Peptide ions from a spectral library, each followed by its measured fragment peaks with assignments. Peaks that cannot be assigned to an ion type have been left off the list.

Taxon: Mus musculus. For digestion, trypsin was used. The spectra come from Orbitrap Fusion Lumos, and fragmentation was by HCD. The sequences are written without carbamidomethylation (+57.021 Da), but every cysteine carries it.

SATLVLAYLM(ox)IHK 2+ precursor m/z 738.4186
129.102, Intensität 14 <y1-H2O>
131.081, Intensität 6 <a2>
136.075, Intensität 13 <imm Y>
147.112, Intensität 8 <y1>
159.076, Intensität 9 <b2>
185.164, Intensität 9 <internal-LV-CO>
187.144, Intensität 11 <internal-TL-CO>
197.128, Intensität 5 <internal-TL-H2O>
213.159, Intensität 7 <internal-LV>
215.138, Intensität 17 <internal-TL>
242.113, Intensität 38 <b3-H2O>
260.124, Intensität 52 <b3>
266.161, Intensität 8 <y2-H2O>
284.171, Intensität 20 <y2>
314.209, Intensität 10 <internal-TLV>
345.213, Intensität 12 <a4>
355.198, Intensität 62 <b4-H2O>
373.208, Intensität 44 <b4>
397.256, Intensität 9 <y3>
444.281, Intensität 10 <a5>
454.267, Intensität 26 <b5-H2O>
472.275, Intensität 24 <b5>
544.294, Intensität 15 <y4>
567.349, Intensität 9 <b6-H2O>
585.359, Intensität 5 <b6>
593.373, Intensität 6 <y5-CH4SO>
638.388, Intensität 5 <b7-H2O>
657.377, Intensität 20 <y5>
756.440, Intensität 14 <y6-CH4SO>
820.437, Intensität 46 <y6>
827.480, Intensität 31 <y7-CH4SO>
891.480, Intensität 77 <y7>
940.567, Intensität 45 <y8-CH4SO>
1004.560, Intensität 100 <y8>
1039.631, Intensität 22 <y9-CH4SO>
1103.626, Intensität 40 <y9>
1216.715, Intensität 6 <y10>
1217.715, Intensität 6 <y10 13C>
Estimated confidence: near certain, 99%

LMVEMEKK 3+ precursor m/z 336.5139
102.055, Intensität 11 <imm E>
104.053, Intensität 43 <imm M>
129.102, Intensität 100 <y1-H2O>
130.086, Intensität 14 <y1-NH3>
147.112, Intensität 32 <y1>
217.136, Intensität 32 <a2>
245.130, Intensität 10 <b2>
257.196, Intensität 13 <y2-H2O>
275.208, Intensität 51 <y2>
323.663, Intensität 8 <y5-H2O++>
360.158, Intensität 15 <internal-MVE>
386.237, Intensität 18 <y3-H2O>
404.249, Intensität 16 <y3>
535.289, Intensität 45 <y4>
646.322, Intensität 30 <y5-H2O>
664.332, Intensität 66 <y5>
763.396, Intensität 26 <y6>
Estimated confidence: near certain, 99%

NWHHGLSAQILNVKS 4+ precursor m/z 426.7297
159.076, Intensität 11 <internal-SA>
159.092, Intensität 8 <imm W>
186.124, Intensität 37 <internal-NV-CO>
214.118, Intensität 15 <internal-NV>
216.134, Intensität 7 <y2-H2O>
217.118, Intensität 9 <y2-NH3>
228.135, Intensität 35 <internal-LN>
228.169, Intensität 23 <internal-VK>
234.144, Intensität 71 <y2>
273.134, Intensität 21 <a2>
275.126, Intensität 6 <internal-HH>
301.130, Intensität 7 <b2>
327.203, Intensität 11 <internal-LNV>
333.213, Intensität 17 <y3>
341.218, Intensität 7 <internal-ILN>
342.214, Intensität 7 <internal-NVK>
364.669, Intensität 6 <b6-NH3++>
373.180, Intensität 14 <b6++>
407.691, Intensität 43 <b7-H2O++>
416.695, Intensität 48 <b7++>
430.230, Intensität 16 <y4-NH3>
443.209, Intensität 47 <b8-H2O++>
447.258, Intensität 91 <y4>
452.216, Intensität 54 <b8++>
507.241, Intensität 6 <b9-H2O++>
507.734, Intensität 16 <b9-NH3++>
516.244, Intensität 100 <b9++>
560.340, Intensität 49 <y5>
575.246, Intensität 10 <b4>
620.327, Intensität 8 <b11-H2O++>
632.271, Intensität 12 <b5>
673.427, Intensität 8 <y6>
717.356, Intensität 7 <a6>
745.357, Intensität 28 <b6>
814.372, Intensität 17 <b7-H2O>
832.382, Intensität 10 <b7>
875.428, Intensität 6 <a8>
885.411, Intensität 30 <b8-H2O>
903.427, Intensität 36 <b8>
1031.480, Intensität 45 <b9>
Estimated confidence: near certain, 99%

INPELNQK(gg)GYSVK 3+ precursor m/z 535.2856
136.075, Intensität 8 <imm Y>
147.112, Intensität 12 <y1>
199.106, Intensität 9 <internal-PE-CO>
200.139, Intensität 9 <a2>
211.107, Intensität 16 <b2-NH3>
227.102, Intensität 21 <internal-PE>
228.134, Intensität 24 <b2>
246.179, Intensität 5 <y2>
333.211, Intensität 9 <y3>
340.186, Intensität 9 <internal-PEL>
454.229, Intensität 8 <b4>
459.576, Intensität 4 <y11+++>
459.911, Intensität 6 <y11+++ 13C>
496.269, Intensität 4 <y4>
553.298, Intensität 27 <y5>
631.320, Intensität 4 <y10-H2O++>
679.857, Intensität 6 <y11-H2O++>
680.349, Intensität 16 <y11-NH3++>
688.859, Intensität 100 <y11++>
745.886, Intensität 9 <y12++>
746.384, Intensität 9 <y12++ 13C>
795.433, Intensität 12 <y6>
824.421, Intensität 4 <internal-PELNQK(gg)>
923.488, Intensität 6 <y7>
1037.536, Intensität 19 <y8>
1150.621, Intensität 15 <y9>
1279.657, Intensität 6 <y10>
Estimated confidence: near certain, 99%